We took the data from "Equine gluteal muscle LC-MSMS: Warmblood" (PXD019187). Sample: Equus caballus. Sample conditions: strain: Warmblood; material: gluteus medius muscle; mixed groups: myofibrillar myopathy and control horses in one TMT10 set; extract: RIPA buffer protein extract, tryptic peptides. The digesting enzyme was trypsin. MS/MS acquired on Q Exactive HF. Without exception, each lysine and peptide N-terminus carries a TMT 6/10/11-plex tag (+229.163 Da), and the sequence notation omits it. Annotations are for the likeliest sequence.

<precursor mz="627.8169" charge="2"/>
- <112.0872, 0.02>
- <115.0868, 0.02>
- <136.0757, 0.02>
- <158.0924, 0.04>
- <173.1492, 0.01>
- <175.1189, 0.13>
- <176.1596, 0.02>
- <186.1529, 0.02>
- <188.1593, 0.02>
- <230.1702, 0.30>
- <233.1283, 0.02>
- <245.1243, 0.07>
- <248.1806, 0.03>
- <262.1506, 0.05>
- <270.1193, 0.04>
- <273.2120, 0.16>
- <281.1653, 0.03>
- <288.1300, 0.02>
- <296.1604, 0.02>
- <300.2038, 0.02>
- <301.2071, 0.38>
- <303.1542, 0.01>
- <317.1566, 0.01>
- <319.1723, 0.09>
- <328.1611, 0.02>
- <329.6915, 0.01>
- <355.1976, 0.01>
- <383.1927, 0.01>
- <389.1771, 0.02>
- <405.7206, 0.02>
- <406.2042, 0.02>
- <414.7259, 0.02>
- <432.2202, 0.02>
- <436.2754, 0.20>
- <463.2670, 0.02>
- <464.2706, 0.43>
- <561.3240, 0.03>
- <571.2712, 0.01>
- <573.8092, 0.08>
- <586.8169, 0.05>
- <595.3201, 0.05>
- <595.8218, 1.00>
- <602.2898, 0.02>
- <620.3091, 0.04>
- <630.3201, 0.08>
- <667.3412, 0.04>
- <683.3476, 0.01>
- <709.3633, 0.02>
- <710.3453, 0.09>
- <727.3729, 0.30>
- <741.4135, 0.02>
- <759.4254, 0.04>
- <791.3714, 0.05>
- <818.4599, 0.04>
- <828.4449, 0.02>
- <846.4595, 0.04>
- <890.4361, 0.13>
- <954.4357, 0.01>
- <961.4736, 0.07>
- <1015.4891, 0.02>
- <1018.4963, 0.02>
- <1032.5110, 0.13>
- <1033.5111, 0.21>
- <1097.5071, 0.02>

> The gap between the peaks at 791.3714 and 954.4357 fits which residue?
For a gap of 163.0643, the match is tyrosine (Y), with residue mass 163.0633.

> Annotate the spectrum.
y(1) +R: 175.1189
y(2) +S: 262.1506
y(7): 791.3714
y(8) +Y: 954.4357
b(1) +A: 301.2071
b(2) +Y: 464.2706
b(3) +P: 561.3240
b(5) +PT: 759.4254
b(6) +S: 846.4595
y(1)-NH3: 158.0924
y(2)-NH3: 245.1243
y(4)-CH4SO: 432.2202
y(6)-CH4SO: 630.3201
y(7)-CH4SO: 727.3729
y(8)-CH4SO: 890.4361
b(5)-H2O: 741.4135
b(6)-H2O: 828.4449
a(1): 273.2120
a(2): 436.2754
a(6): 818.4599
p-CH4SO 2+: 595.8218
internal PPT: 296.1604
internal PPTS: 383.1927
imm. R-NH3: 112.0872
imm. Y: 136.0757
whole tag: 230.1702

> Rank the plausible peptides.
* AYPPTSM(+15.99)SR 0.99

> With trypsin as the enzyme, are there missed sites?
It has none.

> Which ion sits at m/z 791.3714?
That's y(7) at m/z 791.3714, in other words the last 7 residues (PPTSMSR), charge 1+.